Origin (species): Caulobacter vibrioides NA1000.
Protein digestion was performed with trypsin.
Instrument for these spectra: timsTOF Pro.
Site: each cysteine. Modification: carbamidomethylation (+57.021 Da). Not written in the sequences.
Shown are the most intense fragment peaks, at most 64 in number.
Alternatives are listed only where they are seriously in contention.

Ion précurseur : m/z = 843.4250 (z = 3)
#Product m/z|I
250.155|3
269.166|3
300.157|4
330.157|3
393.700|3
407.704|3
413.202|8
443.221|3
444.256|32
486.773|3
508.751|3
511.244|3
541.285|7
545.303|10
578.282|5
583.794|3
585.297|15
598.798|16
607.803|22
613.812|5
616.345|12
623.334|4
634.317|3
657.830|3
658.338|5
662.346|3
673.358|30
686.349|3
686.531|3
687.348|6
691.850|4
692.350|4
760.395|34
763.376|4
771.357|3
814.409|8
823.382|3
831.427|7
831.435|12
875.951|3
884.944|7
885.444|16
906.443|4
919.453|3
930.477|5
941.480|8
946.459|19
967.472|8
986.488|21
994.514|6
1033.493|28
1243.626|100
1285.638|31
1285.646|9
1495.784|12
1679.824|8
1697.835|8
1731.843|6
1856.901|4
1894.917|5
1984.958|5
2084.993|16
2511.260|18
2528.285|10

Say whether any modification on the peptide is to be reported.
No modification to report.

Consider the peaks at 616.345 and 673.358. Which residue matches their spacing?
The observed gap, 57.013, agrees with the residue mass of glycine (G), 57.021.

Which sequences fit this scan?
ERDALTGAATLDAPISDASGATPTAR
Confidence: very high
Alternative assignments: none in contention

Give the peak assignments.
[(444.256, "y4"), (545.303, "y5"), (616.345, "y6"), (673.358, "y7"), (760.395, "y8"), (831.435, "y9"), (946.459, "y10"), (1033.493, "y11"), (1243.626, "y13"), (657.830, "y14++"), (585.297, "b5"), (686.349, "b6"), (814.409, "b8"), (407.704, "b8++"), (885.444, "b9"), (443.221, "b9++"), (986.488, "b10"), (607.803, "b12++"), (1285.638, "b13"), (691.850, "b14++"), (1495.784, "b15"), (1697.835, "b17"), (884.944, "b18++"), (2084.993, "b22"), (300.157, "y6-NH3++"), (613.812, "y13-NH3++"), (763.376, "y16-NH3++"), (541.285, "b11-H2O++"), (598.798, "b12-H2O++"), (634.317, "b13-H2O++"), (1679.824, "b17-H2O"), (919.453, "b19-H2O++"), (1894.917, "b20-H2O"), (413.202, "internal PISD"), (692.350, "b14++ isotope")]